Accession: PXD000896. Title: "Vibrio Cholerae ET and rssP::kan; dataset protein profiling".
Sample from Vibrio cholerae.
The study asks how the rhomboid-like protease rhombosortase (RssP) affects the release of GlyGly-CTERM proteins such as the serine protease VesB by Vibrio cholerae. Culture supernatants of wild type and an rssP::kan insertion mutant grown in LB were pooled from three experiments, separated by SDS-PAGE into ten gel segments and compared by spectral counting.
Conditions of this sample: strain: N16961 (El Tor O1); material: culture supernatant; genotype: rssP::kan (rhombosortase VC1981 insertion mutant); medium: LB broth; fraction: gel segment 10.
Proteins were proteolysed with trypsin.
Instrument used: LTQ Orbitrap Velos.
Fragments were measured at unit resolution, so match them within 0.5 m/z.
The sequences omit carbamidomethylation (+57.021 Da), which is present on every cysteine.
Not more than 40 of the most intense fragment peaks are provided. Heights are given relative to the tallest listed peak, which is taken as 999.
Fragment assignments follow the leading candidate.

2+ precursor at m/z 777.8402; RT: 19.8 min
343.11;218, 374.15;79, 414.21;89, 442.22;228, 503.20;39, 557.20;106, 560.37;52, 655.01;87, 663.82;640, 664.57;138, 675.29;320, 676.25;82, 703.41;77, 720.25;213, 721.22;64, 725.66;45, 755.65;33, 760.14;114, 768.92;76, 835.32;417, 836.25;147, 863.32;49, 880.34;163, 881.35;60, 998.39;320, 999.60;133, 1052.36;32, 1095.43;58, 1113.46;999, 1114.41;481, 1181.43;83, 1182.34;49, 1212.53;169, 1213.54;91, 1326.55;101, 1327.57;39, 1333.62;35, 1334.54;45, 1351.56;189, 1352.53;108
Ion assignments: 374.15 (y4), 503.20 (y5 +E), 560.37 (y6 +G), 675.29 (y7 +D), 835.32 (y8 +C), 998.39 (y9 +Y), 1113.46 (y10 +D), 1212.53 (y11 +V), 1326.55 (y12 +N), 663.82 (y12 2+), 343.11 (b3 +DIN), 442.22 (b4 +V), 557.20 (b5 +D), 720.25 (b6 +Y), 880.34 (b7 +C), 1052.36 (b9 +DG), 1181.43 (b10 +E), 1351.56 (b12 +GL), 1095.43 (y10-H2O), 655.01 (y12-H2O 2+), 703.41 (b6-NH3), 863.32 (b7-NH3), 1333.62 (b12-H2O), 1334.54 (b12-NH3), 414.21 (a4), 768.92 (prec-H2O 2+), 676.25 (y7 13C), 721.22 (b6 13C), 836.25 (y8 13C), 881.35 (b7 13C), 1114.41 (y10 13C), 1182.34 (b10 13C), 1213.54 (y11 13C), 1327.57 (y12 13C), 1352.53 (b12 13C)
Top hit: DINVDYCDGEGLGK [high, 99%]
Formula: C64H99N17O26S; Mass error: -0.6 ppm; Bonds covered: 10 of 13; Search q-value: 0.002; Observed mass: 1553.666 Da